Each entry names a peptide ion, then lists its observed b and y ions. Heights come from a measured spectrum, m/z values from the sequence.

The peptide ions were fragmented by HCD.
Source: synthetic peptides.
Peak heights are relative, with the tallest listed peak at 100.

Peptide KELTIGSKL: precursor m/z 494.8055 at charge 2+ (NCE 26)
132.102	20	y1
258.145	12	b2
260.197	24	y2
347.229	10	y3
371.229	29	b3
404.250	47	y4
429.258	18	b8^2
472.277	16	b4
517.334	27	y5
585.361	37	b5
618.382	45	y6
642.382	16	b6
729.414	73	b7
731.466	84	y7
857.509	27	b8
860.509	100	y8

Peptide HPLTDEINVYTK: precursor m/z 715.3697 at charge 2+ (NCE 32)
147.113	25	y1
235.119	100	b2
248.160	52	y2
348.203	5	b3
403.706	4	b7^2
411.224	41	y3
449.251	2	b4
460.727	5	b8^2
510.292	11	y4
564.278	4	b5
624.335	16	y5
646.840	43	y11^2
693.320	16	b6
737.419	9	y6
806.404	14	b7
866.462	11	y7
920.447	38	b8
981.489	12	y8
1019.516	27	b9
1082.536	55	y9
1182.579	9	b10
1195.620	41	y10
1283.627	4	b11
1292.673	36	y11

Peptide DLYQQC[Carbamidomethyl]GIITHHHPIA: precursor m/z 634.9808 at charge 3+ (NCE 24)
203.139	5	y2
229.118	33	b2
300.192	18	y3
392.182	11	b3
406.712	2	y7^2
437.251	3	y4
463.254	5	y8^2
519.796	3	y9^2
548.307	7	y10^2
574.310	4	y5
628.322	23	y11^2
648.299	2	b5
692.351	39	y12^2
711.369	3	y6
756.380	49	y13^2
802.375	5	b13^2
812.416	5	y7
837.912	100	y14^2
925.500	3	y8

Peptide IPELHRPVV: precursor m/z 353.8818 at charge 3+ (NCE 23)
314.207	2	y3
340.187	3	b3
360.729	5	y6^2
425.251	4	y7^2
470.309	5	y4
473.777	100	y8^2
607.367	9	y5
720.452	13	y6
849.494	5	y7

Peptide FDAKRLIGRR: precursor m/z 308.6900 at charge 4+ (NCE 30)
175.119	31	y1
194.624	2	y3^2
251.166	3	y4^2
257.508	2	y6^3
263.103	2	b2
300.207	7	y7^3
307.708	10	y5^2
323.886	100	y8^3
362.228	91	y9^3
388.242	5	y3
449.806	9	y7^2
485.325	2	y8^2
501.326	2	y4

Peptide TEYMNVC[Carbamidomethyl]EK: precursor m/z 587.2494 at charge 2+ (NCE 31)
147.113	10	y1
231.098	72	b2
276.155	4	y2
394.161	13	b3
436.186	33	y3
472.204	2	y7^2
535.254	16	y4
649.297	42	y5
780.338	47	y6
943.401	100	y7
1072.444	5	y8

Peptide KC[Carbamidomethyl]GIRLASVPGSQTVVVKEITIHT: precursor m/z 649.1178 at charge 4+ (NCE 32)
120.066	24	y1
129.066	5	y2^2
257.124	100	y2
289.133	8	b2
308.173	5	b5^2
370.208	8	y3
400.234	11	b7^2
409.561	8	b12^3
421.243	21	y7^2
443.750	18	b8^2
452.247	3	b13^3
470.777	24	y8^2
485.929	24	b14^3
493.284	89	b9^2
520.311	16	y9^2
536.970	47	y15^3
541.811	8	b10^2
569.845	5	y10^2
570.321	24	b11^2
584.340	16	y5
613.837	32	b12^2
615.340	11	b5
620.369	11	y11^2
670.710	11	b19^3
677.867	37	b13^2
708.405	5	b20^3
713.383	32	y6
727.914	8	y13^2
728.390	68	b14^2
742.088	5	b21^3
756.425	16	y14^2
769.113	16	y22^3
777.925	47	b15^2
804.951	58	y15^2
822.456	32	y23^3
827.459	32	b16^2
841.478	32	y7
876.993	24	b17^2
886.493	11	b8
940.546	26	y8
985.561	47	b9
1039.615	21	y9
1112.628	8	b21^2
1138.683	8	y10

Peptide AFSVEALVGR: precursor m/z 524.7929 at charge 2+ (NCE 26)
175.119	2	y1
219.113	32	b2
232.140	13	y2
306.145	18	b3
322.690	1	y6^2
331.209	15	y3
372.224	2	y7^2
405.213	2	b4
415.740	2	y8^2
444.293	16	y4
489.274	3	y9^2
515.330	38	y5
534.256	2	b5
605.293	2	b6
644.373	77	y6
718.377	1	b7
743.441	27	y7
830.473	100	y8
977.541	1	y9

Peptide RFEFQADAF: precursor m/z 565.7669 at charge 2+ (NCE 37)
166.086	60	y1
237.123	13	y2
290.648	1	b4^2
304.177	4	b2
354.677	2	b5^2
390.195	1	b6^2
433.219	31	b3
580.288	36	b4
708.346	30	b5
779.383	9	b6
894.410	100	b7
965.448	8	b8